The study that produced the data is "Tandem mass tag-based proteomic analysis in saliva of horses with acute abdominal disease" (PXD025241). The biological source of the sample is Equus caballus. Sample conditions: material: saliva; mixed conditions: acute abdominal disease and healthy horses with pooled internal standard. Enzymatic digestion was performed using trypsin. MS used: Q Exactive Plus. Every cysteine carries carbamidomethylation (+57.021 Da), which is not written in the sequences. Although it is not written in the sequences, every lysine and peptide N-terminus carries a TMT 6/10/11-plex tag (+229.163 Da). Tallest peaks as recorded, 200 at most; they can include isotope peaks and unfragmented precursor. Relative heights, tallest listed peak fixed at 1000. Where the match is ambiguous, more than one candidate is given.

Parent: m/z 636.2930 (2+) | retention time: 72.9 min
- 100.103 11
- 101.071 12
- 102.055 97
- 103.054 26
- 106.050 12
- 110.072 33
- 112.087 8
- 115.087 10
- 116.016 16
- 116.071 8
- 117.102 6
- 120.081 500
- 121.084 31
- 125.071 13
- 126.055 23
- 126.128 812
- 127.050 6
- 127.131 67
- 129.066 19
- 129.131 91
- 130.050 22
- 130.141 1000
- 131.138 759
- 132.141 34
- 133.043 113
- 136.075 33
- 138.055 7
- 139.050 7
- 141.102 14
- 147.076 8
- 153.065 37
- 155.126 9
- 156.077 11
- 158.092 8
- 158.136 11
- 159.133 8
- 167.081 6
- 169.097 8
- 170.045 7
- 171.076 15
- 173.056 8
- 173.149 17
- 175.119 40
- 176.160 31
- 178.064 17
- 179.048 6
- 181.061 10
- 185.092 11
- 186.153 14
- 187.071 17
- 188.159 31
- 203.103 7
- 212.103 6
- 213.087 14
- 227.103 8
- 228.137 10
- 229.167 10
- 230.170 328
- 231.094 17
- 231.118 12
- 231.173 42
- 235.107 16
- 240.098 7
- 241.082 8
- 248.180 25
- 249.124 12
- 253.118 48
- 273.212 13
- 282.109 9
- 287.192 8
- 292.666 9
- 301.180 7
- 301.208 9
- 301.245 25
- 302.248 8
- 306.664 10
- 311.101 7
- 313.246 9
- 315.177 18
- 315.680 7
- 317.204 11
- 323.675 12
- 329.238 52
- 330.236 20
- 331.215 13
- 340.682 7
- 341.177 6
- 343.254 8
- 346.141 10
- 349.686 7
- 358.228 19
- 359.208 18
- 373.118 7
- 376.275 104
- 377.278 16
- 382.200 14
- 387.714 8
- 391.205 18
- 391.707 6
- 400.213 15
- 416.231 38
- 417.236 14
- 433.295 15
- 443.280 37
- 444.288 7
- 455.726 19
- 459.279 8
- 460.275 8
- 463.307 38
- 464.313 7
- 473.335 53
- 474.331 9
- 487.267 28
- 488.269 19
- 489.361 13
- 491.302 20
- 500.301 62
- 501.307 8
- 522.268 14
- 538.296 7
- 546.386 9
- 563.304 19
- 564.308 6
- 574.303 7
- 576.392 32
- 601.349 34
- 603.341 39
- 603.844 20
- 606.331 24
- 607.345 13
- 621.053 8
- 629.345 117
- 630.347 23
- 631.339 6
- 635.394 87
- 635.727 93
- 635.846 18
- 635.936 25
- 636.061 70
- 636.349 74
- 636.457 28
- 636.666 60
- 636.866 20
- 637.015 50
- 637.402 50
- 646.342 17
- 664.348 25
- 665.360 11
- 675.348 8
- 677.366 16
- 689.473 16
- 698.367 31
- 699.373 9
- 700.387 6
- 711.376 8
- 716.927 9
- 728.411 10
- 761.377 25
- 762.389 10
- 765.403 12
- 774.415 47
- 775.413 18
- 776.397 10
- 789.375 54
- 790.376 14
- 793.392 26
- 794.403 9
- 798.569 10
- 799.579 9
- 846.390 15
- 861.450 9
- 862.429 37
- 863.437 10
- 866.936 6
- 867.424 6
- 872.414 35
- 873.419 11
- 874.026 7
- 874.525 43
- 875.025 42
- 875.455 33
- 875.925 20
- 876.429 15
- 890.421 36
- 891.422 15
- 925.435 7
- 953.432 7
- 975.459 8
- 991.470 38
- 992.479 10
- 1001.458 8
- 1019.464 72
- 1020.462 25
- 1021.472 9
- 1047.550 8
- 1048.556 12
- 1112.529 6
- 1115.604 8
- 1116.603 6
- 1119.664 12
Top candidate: VNGECTEFS (confident, 99%)
Modified residues: only the fixed ones; Share of listed intensity explained: 63%; Backbone bonds with an ion: 8 of 8; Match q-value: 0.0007; Observed mass: 1270.571 Da; Cleavage: one end was not made by the enzyme; Order not shown by the fragments: none
Peak labels: 106.05: y1 +S, 253.12: y2 +F, 329.24: b1 +V, 443.28: b2 +N, 500.30: b3 +G, 629.35: b4 +E, 789.38: b5 +C, 890.42: b6 +T, 1019.46: b7 +E, 235.11: y2-18, 872.41: b6-18, 1001.46: b7-18, 301.25: a1, 601.35: a4, 761.38: a5, 862.43: a6, 991.47: a7, 102.06: immonium E, 120.08: immonium F, 133.04: immonium C(cam), 230.17: cleaved tag, 126.13: reporter ion, 127.13: reporter ion, 129.13: reporter ion, 130.14: reporter ion, 131.14: reporter ion, 121.08: immonium F 13C, 132.14: reporter ion 13C, 231.17: cleaved tag 13C, 302.25: a1 13C, 501.31: b3 13C, 630.35: b4 13C, 790.38: b5 13C, 863.44: a6 13C, 873.42: b6-18 13C, 891.42: b6 13C, 992.48: a7 13C, 1020.46: b7 13C, 1021.47: b7 13C2